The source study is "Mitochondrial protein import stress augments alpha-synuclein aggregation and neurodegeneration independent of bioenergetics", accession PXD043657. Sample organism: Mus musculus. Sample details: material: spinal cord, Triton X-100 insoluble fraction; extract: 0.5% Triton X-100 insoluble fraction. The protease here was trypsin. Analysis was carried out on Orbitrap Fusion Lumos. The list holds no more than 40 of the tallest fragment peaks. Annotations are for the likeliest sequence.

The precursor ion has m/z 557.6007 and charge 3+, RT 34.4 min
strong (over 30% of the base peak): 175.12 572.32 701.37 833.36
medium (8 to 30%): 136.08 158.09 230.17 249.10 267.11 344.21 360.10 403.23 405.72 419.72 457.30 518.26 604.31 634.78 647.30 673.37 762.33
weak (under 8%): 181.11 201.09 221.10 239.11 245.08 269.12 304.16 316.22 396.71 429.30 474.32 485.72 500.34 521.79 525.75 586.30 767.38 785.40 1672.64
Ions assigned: {"y1": 175.12, "y2": 304.16, "y3": 403.23, "y4": 518.26, "y5": 647.30, "y6": 762.33, "y7": 833.36, "y8 2+": 485.72, "b1": 344.21, "b2": 457.30, "b3": 572.32, "b4": 701.37, "b5 2+": 419.72, "b9 2+": 634.78, "y1-NH3": 158.09, "a1": 316.22, "a2": 429.30, "a4": 673.37, "internal-EH-CO": 239.11, "internal-DE": 245.08, "internal-EH-H2O": 249.10, "internal-EH": 267.11, "internal-N(deam)ED": 360.10, "tag ion": 230.17}
Match: (tmt)-NIDEHAN(deam)EDVER
Confidence in the match: very strong, 99%
PTMs: a TMT 6/10/11-plex tag on the N-terminus and deamidation on N7
Chemical formula: C65[13C]4H108N19[15N]O28
Calculated monoisotopic mass: 1669.7746 Da
Cleavages seen: 11 of 11
Protein: Ras-related protein Rab-10 (Rab10, P61027)
Residues: 106-117
Taxon: Mus musculus
Neutral mass: 1669.780 Da
Order not shown by the fragments: none